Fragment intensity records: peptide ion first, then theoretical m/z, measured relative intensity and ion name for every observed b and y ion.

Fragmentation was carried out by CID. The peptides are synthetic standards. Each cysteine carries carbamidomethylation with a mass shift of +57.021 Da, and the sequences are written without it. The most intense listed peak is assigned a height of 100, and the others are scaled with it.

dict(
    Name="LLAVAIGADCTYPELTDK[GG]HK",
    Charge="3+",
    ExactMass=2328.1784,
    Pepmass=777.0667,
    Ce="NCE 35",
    mz=[227.175,284.172,298.213,371.696,397.281,468.318,526.310,541.285,581.402,622.817,638.424,641.337,709.461,742.384,753.356,810.870,824.488,846.388,855.468,874.899,931.441,966.960,984.518,1016.494,1023.514,1052.012,1081.564,1108.554],
    h=[3,2,8,1,7,17,3,5,19,4,6,3,4,3,6,6,2,15,1,100,36,49,1,34,1,28,3,3],
    label=["b2","y2","b3","y5 2+","b4","b5","y3","y8 2+","b6","y9 2+","b7","y4","b8","y5","y11 2+","y12 2+","b9","y13 2+","y6","y14 2+","y15 2+","y16 2+","b10","y17 2+","b18 2+","y18 2+","y8","y19 2+"]
)

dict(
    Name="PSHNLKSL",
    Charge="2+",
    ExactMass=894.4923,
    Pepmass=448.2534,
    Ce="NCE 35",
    mz=[132.102,185.092,219.134,322.151,339.190,347.229,356.211,382.706,399.727,436.194,460.313,549.278,574.356,677.373,711.415,764.405,798.447],
    h=[4,10,47,6,72,28,100,68,37,13,7,49,25,59,32,3,13],
    label=["y1","b2","y2","b3","b6 2+","y3","y6 2+","b7 2+","y7 2+","b4","y4","b5","y5","b6","y6","b7","y7"]
)

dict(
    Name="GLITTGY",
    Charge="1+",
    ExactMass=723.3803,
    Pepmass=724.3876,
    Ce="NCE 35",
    mz=[239.103,284.197,340.150,385.245,441.198,486.292,543.314,554.282],
    h=[7,5,7,21,50,38,100,15],
    label=["y2","b3","y3","b4","y4","b5","b6","y5"]
)

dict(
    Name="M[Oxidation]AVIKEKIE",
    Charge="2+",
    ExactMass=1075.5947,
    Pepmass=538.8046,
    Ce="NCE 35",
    mz=[219.080,259.645,261.145,280.167,318.148,323.692,380.234,389.239,408.736,429.768,431.232,465.287,518.282,559.327,646.377,688.370,759.461,816.465,858.529,929.549],
    h=[24,3,18,2,56,2,8,13,4,22,19,100,34,5,32,11,69,31,26,12],
    label=["b2","y4 2+","y2","b5 2+","b3","y5 2+","y6 2+","y3","b7 2+","y7 2+","b4","y8 2+","y4","b5","y5","b6","y6","b7","y7","b8"]
)

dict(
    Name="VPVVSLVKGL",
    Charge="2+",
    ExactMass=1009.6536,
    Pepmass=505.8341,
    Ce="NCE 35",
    mz=[189.123,197.128,296.197,317.218,358.239,395.265,407.773,411.776,416.287,440.287,456.300,482.297,529.371,595.381,616.403,694.450,715.471,814.540,822.545,879.566,911.592],
    h=[6,37,38,21,3,27,2,2,19,29,15,20,15,14,59,33,62,100,10,10,4],
    label=["y2","b2","b3","y3","y7 2+","b4","y8 2+","b8 2+","y4","b9 2+","y9 2+","b5","y5","b6","y6","b7","y7","y8","b8","b9","y9"]
)

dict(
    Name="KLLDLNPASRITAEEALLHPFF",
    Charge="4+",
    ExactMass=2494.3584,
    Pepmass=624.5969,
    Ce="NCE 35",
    mz=[313.155,387.221,397.742,410.207,422.739,433.261,470.297,508.291,547.266,551.782,554.827,574.984,583.381,600.321,611.369,612.679,650.374,660.350,661.893,696.060,697.424,728.411,761.933,773.434,777.434,815.933,826.454,844.472,861.973,899.978,918.515,973.514,975.057],
    h=[1,3,2,17,3,3,1,3,10,13,1,22,2,13,2,17,6,34,19,91,16,3,14,14,100,9,35,6,60,7,13,2,2],
    label=["y2","y6 2+","b7 2+","y3","y7 2+","b8 2+","b4","b14 3+","y4","y9 2+","b10 2+","b16 3+","b5","y16 3+","b11 2+","b17 3+","b18 3+","y5","b12 2+","b19 3+","b6","b20 3+","b14 2+","y6","b21 3+","y14 2+","b15 2+","y7","b16 2+","y16 2+","b17 2+","y8","b18 2+"]
)

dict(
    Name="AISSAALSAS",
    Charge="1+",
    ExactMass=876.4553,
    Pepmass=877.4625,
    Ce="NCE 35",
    mz=[430.230,448.240,501.267,606.309,614.351,693.341,701.383,772.420,806.425],
    h=[7,3,20,3,49,6,41,100,4],
    label=["b5","y5","b6","y7","b7","y8","b8","b9","y9"]
)